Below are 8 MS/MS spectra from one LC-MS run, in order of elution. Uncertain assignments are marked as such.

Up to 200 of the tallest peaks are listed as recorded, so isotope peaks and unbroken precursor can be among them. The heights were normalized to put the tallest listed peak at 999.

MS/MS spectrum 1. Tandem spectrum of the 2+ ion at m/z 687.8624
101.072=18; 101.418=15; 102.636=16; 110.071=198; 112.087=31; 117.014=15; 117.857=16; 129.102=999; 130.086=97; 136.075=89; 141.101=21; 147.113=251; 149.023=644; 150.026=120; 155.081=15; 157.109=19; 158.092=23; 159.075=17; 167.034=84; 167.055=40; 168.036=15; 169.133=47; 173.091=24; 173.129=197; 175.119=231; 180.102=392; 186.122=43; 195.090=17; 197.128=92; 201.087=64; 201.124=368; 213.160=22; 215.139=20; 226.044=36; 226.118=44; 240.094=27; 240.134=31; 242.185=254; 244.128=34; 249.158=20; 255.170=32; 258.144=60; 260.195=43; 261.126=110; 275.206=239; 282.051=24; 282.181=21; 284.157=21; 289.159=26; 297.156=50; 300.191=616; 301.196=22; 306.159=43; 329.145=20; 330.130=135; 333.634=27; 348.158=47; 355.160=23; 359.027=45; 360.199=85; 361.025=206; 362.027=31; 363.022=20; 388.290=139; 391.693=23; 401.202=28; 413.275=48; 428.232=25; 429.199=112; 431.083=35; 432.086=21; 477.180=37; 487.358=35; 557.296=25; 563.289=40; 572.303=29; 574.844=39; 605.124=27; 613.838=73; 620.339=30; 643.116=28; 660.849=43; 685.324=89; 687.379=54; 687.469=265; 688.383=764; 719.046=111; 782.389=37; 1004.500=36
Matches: unidentified

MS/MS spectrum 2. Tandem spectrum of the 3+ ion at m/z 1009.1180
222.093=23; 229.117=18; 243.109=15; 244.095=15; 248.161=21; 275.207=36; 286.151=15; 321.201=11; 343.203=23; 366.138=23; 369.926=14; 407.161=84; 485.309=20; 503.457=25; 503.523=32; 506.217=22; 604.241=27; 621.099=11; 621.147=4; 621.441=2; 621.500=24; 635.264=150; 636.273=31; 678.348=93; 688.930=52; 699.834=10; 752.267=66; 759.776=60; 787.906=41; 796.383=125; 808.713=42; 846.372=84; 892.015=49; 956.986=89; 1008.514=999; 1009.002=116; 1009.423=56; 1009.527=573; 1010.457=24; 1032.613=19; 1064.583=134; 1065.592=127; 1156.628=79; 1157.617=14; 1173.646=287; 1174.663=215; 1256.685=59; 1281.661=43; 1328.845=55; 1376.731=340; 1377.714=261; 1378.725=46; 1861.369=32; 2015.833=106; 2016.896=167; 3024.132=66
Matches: unassigned

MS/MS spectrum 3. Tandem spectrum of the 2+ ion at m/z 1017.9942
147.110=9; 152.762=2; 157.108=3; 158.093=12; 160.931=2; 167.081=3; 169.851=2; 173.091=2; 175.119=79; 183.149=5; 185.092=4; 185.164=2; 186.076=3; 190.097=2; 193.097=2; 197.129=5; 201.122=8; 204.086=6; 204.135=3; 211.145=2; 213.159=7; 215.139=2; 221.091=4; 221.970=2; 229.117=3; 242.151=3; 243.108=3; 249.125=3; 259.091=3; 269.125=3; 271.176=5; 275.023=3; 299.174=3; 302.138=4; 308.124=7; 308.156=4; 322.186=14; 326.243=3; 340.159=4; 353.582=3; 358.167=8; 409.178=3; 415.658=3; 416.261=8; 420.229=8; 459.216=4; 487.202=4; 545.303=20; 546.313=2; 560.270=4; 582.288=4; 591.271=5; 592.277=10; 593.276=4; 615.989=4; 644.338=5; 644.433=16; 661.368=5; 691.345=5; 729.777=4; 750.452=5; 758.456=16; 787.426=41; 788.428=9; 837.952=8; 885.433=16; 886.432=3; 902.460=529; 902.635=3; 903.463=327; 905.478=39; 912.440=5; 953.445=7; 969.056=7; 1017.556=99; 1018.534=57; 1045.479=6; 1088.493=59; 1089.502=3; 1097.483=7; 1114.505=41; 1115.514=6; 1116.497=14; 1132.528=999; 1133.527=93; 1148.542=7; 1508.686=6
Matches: no reliable match

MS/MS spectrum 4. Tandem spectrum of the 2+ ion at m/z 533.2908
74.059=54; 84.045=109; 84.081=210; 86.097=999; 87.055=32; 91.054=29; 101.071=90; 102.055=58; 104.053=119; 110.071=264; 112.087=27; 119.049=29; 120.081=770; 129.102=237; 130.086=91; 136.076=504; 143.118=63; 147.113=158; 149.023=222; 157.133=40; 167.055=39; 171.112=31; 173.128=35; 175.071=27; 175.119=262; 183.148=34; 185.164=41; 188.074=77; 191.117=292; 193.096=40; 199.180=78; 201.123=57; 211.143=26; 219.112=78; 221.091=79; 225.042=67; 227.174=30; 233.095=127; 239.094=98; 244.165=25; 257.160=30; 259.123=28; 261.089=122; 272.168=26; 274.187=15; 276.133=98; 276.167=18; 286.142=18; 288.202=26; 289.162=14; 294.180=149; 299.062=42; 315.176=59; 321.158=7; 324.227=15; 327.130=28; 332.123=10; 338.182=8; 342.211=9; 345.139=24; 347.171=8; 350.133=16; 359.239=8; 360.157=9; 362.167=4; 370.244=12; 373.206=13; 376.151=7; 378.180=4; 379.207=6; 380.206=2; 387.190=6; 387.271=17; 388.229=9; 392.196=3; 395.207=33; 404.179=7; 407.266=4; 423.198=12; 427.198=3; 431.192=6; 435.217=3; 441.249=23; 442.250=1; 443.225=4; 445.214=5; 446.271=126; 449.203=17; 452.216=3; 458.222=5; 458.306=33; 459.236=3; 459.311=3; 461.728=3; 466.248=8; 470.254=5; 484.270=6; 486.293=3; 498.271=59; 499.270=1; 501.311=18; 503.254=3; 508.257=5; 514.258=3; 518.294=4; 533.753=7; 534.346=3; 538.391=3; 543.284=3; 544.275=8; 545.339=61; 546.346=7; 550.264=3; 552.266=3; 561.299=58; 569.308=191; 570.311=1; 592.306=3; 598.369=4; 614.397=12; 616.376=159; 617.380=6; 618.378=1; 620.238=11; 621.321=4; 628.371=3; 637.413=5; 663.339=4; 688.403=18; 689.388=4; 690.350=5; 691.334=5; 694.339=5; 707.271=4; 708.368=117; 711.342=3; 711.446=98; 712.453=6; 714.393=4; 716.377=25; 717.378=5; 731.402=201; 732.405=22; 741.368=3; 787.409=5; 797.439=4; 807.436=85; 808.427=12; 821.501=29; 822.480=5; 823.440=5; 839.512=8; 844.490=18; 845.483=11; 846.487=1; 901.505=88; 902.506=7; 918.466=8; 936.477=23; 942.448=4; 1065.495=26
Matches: unknown

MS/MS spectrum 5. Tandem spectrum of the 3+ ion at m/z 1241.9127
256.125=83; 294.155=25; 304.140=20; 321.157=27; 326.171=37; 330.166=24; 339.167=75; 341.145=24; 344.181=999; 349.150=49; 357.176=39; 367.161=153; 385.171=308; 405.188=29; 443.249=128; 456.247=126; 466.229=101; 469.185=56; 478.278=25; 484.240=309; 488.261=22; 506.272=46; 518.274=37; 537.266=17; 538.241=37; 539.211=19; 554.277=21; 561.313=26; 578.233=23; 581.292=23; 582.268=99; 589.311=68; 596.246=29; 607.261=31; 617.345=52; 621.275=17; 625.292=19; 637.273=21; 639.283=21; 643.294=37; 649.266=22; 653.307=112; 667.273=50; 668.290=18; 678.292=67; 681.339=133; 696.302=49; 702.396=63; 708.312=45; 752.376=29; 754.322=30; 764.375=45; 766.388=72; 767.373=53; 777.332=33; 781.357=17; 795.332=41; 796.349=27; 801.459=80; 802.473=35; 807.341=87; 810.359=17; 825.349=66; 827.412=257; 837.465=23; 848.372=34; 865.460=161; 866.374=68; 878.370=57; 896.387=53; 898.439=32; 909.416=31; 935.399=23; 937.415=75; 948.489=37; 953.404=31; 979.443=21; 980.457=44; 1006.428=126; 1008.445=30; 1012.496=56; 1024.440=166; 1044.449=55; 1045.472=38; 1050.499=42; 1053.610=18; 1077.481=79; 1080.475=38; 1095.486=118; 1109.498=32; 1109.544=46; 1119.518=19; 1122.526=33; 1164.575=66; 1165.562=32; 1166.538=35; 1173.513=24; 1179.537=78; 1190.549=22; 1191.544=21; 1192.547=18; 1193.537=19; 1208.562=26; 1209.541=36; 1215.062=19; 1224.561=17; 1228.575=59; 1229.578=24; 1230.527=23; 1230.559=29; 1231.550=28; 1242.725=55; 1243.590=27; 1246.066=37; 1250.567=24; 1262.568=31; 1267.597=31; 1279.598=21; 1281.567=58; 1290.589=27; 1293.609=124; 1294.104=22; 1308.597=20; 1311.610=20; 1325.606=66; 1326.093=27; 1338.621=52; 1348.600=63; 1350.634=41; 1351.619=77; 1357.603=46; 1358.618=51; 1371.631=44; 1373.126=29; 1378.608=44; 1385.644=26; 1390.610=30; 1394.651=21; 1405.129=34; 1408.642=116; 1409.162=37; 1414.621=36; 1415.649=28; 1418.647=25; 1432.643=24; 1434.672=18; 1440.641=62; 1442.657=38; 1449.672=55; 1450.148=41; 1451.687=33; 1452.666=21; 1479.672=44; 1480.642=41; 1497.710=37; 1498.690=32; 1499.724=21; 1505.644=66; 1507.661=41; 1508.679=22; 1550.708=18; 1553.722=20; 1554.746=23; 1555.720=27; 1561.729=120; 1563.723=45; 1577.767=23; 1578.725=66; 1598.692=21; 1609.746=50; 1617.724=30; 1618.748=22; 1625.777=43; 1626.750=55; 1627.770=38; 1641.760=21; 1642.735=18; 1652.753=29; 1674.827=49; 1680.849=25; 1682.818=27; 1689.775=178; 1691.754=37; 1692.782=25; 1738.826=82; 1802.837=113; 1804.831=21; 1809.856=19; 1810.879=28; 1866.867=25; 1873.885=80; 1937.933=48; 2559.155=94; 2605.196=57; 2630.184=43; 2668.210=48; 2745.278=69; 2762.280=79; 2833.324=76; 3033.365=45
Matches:
1) IAPSHM[Oxidation]LVM[Oxidation]TDEGFQIAGAAEGGGHSAASAPGTEVPVE (90%)
Formula: C158H247N43O57S2 | Calculated mass: 3722.7192 Da | Intensity explained: 42% | Bond coverage: 18 of 37 | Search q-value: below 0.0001
Ion assignments: 326.171 y3-H2O; 330.166 int(TEV); 344.181 y3; 385.171 int(PGTE); 443.249 y4; 469.185 int(PSHM[Oxidation]); 478.278 a5; 484.240 int(PGTEV); 488.261 b5-H2O; 506.272 b5; 554.277 y5-H2O; 581.292 int(PGTEVP); 582.268 int(PSHM[Oxidation]L); 589.311 b6-CH4SO; 653.307 b6; 681.339 int(PSHM[Oxidation]LV); 702.396 b7-CH4SO; 766.388 b7; 781.357 b14 2+; 801.459 b8-CH4SO; 827.412 y8; 837.465 a8; 865.460 b8; 898.439 y9; 1012.496 b9; 1109.544 y12-H2O; 1164.575 b11-CH4SO; 1228.575 b11; 1229.578 b11 isotope; 1290.589 b26-NH3 2+; 1293.609 b12-CH4SO; 1325.606 b27-H2O 2+; 1350.634 b13-CH4SO; 1357.603 b12; 1405.129 b29-NH3 2+; 1414.621 b13; 1440.641 b30-NH3 2+; 1479.672 y31 2+; 1497.710 b31 2+; 1609.746 y33 2+; 1689.775 b15; 1802.837 b16; 1873.885 b17; 1937.933 b19-CH4SO; 2668.210 b27; 2762.280 b29-CH4SO; 2833.324 b30-CH4SO; 3033.365 b32-H2O

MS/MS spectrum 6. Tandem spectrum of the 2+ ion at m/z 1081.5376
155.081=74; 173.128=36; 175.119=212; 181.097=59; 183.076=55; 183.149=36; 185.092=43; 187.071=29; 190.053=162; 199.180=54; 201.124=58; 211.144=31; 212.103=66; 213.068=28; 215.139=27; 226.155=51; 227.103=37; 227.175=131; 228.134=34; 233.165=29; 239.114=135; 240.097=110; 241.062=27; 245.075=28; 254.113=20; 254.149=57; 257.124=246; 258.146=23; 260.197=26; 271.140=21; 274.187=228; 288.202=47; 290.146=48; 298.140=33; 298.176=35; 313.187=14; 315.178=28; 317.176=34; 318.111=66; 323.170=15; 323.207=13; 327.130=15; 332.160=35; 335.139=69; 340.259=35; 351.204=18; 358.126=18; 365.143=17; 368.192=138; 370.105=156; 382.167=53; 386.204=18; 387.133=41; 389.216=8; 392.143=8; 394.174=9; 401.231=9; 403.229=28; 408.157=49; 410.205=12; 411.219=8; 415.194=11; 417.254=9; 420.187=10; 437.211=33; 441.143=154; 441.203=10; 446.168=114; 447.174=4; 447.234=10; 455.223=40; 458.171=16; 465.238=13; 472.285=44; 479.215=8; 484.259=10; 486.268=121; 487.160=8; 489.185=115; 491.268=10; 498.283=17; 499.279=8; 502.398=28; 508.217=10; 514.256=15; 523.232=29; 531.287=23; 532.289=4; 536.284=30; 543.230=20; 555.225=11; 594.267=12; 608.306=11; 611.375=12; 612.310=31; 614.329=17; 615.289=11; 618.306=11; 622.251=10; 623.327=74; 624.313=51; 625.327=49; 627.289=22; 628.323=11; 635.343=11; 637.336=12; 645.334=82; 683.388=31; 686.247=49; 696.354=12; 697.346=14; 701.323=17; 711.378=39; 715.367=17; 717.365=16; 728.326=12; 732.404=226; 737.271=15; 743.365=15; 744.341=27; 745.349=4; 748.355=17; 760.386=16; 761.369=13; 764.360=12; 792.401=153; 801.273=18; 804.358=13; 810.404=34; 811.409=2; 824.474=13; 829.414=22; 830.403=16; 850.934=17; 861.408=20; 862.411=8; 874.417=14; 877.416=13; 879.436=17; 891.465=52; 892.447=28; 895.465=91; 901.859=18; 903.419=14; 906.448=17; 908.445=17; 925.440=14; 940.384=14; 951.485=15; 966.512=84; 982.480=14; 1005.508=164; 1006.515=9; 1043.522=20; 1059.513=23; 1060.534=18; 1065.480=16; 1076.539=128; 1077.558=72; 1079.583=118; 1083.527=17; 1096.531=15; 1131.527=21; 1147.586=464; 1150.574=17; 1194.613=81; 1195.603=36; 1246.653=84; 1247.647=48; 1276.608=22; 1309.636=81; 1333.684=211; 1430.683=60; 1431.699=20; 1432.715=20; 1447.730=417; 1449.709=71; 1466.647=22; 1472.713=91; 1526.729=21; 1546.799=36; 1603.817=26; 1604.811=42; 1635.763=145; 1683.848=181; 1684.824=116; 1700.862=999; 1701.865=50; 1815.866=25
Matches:
1) QIATNGQPRHIAC[Carbamidomethyl]SQPLDR (35%)
Ion assignments: 175.119 y1; 290.146 y2; 313.187 b3; 386.204 y3-NH3; 403.229 y3; 635.343 b12-H2O 2+; 715.367 y6; 792.401 b8-H2O; 810.404 b8; 811.409 b8 isotope; 925.440 y16 2+; 966.512 b9; 1059.513 y9; 1430.683 b13-NH3; 1447.730 b13; 1449.709 y12

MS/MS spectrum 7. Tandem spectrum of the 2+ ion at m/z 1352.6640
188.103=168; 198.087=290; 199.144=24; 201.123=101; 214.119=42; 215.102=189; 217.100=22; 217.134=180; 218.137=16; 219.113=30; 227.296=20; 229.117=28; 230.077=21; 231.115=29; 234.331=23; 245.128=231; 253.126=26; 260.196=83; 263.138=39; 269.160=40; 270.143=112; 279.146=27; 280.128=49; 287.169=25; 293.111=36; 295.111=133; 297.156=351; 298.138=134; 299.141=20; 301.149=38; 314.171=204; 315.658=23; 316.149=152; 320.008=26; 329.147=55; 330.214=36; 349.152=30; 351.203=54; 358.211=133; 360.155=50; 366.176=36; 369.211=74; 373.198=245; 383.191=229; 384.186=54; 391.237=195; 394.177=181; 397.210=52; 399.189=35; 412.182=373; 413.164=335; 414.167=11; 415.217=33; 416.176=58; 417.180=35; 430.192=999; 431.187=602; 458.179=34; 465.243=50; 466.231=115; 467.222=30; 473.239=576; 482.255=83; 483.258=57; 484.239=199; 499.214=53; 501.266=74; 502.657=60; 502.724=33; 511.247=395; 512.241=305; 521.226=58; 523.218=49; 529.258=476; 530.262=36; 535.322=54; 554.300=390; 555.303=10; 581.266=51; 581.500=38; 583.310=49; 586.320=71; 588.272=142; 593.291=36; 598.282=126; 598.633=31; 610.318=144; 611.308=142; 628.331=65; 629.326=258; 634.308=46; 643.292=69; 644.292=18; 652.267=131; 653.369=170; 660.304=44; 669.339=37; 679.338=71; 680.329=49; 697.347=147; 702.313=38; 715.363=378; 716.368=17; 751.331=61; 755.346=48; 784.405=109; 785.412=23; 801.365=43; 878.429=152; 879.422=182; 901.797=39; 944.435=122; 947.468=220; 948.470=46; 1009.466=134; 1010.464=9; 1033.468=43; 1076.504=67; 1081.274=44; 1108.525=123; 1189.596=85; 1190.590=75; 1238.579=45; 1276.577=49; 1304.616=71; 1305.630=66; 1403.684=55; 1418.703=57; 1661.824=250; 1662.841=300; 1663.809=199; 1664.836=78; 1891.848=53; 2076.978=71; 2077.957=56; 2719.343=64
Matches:
1) NTVDVVSVNDPFIDLEYMVYMIK (99%)
Formula: C123H190N26O38S2 | Calculated mass: 2703.3176 Da | Intensity explained: 64% | Bond coverage: 14 of 22 | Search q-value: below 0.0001
Ion assignments: 188.103 a2; 198.087 b2-H2O; 199.144 int(VV); 201.123 int(TV); 214.119 int(VN); 215.102 int(VD); 217.134 int(PF-CO); 218.137 int(PF-CO) isotope; 229.117 int(ID); 230.077 int(ND); 231.115 int(MV); 245.128 int(PF); 260.196 y2; 263.138 int(VY); 287.169 a3; 293.111 int(EY); 295.111 int(YM); 297.156 b3-H2O; 298.138 b3-NH3; 299.141 b3-NH3 isotope; 301.149 int(SVN); 314.171 int(VDV); 316.149 int(TVD); 329.147 int(VND); 358.211 int(PFI); 360.155 int(DPF); 391.237 y3; 394.177 int(YMV); 412.182 b4-H2O; 413.164 b4-NH3; 414.167 b4-NH3 isotope; 415.217 int(TVDV); 416.176 int(SVND); 417.180 int(SVND) isotope; 430.192 b4; 473.239 int(DPFI); 501.266 a5; 511.247 b5-H2O; 512.241 b5-NH3; 521.226 int(DLEY); 523.218 int(EYMV); 529.258 b5; 530.262 b5 isotope; 554.300 y4; 555.303 y4 isotope; 586.320 int(PFIDL); 610.318 b6-H2O; 611.308 b6-NH3; 628.331 b6; 653.369 y5; 697.347 b7-H2O; 715.363 b7; 716.368 b7 isotope; 784.405 y6; 785.412 y6 isotope; 947.468 y7; 948.470 y7 isotope; 1076.504 y8; 1189.596 y9; 1190.590 y9 isotope; 1304.616 y10; 1305.630 y10 isotope; 1661.824 y13; 1662.841 y13 isotope; 2076.978 y17

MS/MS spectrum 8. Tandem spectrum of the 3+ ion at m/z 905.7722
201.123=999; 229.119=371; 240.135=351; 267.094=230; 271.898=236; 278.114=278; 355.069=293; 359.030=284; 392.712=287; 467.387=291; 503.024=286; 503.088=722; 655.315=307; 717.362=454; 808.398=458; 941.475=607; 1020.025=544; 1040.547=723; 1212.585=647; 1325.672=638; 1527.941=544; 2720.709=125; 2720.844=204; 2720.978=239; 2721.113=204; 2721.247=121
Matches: no reliable match

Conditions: The sample was obtained from Schistosoma mansoni. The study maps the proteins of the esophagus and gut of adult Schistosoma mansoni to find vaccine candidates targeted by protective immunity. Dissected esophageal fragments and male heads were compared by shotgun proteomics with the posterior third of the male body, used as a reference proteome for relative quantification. Recorded for this sample: material: male posterior third (back end); time: adult, 45 days after mouse infection; sex: male. Enzyme used for proteolysis: trypsin.